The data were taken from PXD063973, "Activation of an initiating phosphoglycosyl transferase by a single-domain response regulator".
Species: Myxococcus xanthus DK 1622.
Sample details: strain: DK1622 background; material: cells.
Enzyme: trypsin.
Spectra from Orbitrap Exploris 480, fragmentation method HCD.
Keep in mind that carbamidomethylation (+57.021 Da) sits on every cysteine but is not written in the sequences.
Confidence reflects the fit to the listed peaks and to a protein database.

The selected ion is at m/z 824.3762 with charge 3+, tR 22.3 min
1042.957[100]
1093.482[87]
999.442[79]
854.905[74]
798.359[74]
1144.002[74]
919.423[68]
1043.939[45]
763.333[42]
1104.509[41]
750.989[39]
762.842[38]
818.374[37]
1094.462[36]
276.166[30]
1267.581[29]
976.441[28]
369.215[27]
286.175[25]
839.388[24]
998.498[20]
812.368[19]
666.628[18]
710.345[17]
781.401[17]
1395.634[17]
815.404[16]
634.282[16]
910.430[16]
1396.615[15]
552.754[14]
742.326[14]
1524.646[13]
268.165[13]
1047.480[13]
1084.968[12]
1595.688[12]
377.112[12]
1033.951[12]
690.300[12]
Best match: ALTTSCELAEQYGAHESFAETR
Confidence: 99%
Modified residues: only the fixed ones
Bonds covered: 17 of 21
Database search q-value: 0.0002
From protein: Ribonucleoside-diphosphate reductase (MXAN_5057, Q1D2B1)
Species: Myxococcus xanthus
Measured neutral mass: 2470.107 Da
Cleavage: one end was not made by the enzyme
Peak annotations: y2+ (276.166) | y6+ (710.345) | y7+ (839.388) | y8+ (976.441) | y9+ (1047.480) | y10+ (1104.509) | y10++ (552.754) | y11+ (1267.581) | y12+ (1395.634) | y13+ (1524.646) | y13++ (762.842) | y14+ (1595.688) | y14++ (798.359) | y15++ (854.905) | y16++ (919.423) | y17++ (999.442) | y18++ (1042.957) | y19++ (1093.482) | y20++ (1144.002) | b3+ (286.175) | b6+ (634.282) | b7+ (763.333) | b19++ (1033.951) | y16-H2O++ (910.430) | y19-NH3++ (1084.968) | b3-H2O+ (268.165) | b4-H2O+ (369.215) | p-H2O+++ (818.374) | internal SCE (377.112)